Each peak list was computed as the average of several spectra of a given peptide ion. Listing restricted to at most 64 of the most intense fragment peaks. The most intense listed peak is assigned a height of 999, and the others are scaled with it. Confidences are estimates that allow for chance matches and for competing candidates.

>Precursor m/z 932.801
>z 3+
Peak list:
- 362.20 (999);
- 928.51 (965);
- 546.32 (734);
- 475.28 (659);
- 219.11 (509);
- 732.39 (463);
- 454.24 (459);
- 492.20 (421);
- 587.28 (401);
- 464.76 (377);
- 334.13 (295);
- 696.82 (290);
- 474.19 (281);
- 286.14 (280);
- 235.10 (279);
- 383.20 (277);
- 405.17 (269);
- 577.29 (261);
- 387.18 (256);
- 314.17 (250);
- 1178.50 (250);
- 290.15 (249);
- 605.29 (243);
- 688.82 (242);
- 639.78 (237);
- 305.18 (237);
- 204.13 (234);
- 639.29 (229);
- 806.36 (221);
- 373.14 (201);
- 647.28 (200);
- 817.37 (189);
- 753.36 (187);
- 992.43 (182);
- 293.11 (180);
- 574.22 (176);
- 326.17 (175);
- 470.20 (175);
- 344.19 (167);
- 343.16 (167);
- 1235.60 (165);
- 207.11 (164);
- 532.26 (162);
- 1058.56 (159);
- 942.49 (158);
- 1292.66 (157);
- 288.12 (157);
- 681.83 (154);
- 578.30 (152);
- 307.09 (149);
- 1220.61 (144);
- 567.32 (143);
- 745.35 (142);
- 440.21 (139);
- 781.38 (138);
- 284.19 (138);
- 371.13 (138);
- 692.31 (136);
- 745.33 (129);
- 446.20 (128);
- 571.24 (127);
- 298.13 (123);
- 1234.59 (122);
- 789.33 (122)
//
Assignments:
y2 +GK: 204.13
y3 +T: 305.18
y4 +G: 362.20
y5 +I: 475.28
y6 +A: 546.32
y7 +W: 732.39
y9 +PV: 928.51
y9++: 464.76
y11 +YE: 1220.61
b2 +AF: 219.11
b3 +A: 290.15
b4 +D: 405.17
b5 +S: 492.20
b6 +I: 605.29
b7 +S: 692.31
b8 +N: 806.36
y4-H2O: 344.19
b5-H2O: 474.19
b6-H2O: 587.28
b8-NH3: 789.33
a6: 577.29
internal AY-CO: 207.11
internal AY: 235.10
internal VIA: 284.19
internal ADV: 286.14
internal YE: 293.11
internal DVV: 314.17
internal EPV: 326.17
internal FAD: 334.13
internal PVW: 383.20
internal ADSI: 387.18
internal PVWA: 454.24
internal PVWAI: 567.32
Proposed peptide: AFADSISNW[+15.9949]ADVVIAYEPVWAIGTGK [0.99]
PTMs: oxidation on W9; Chemical formula: C130H190N30O39; Bond coverage: 15 of 25

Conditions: The analysed material came from Zea mays. MS/MS fragmentation: CID.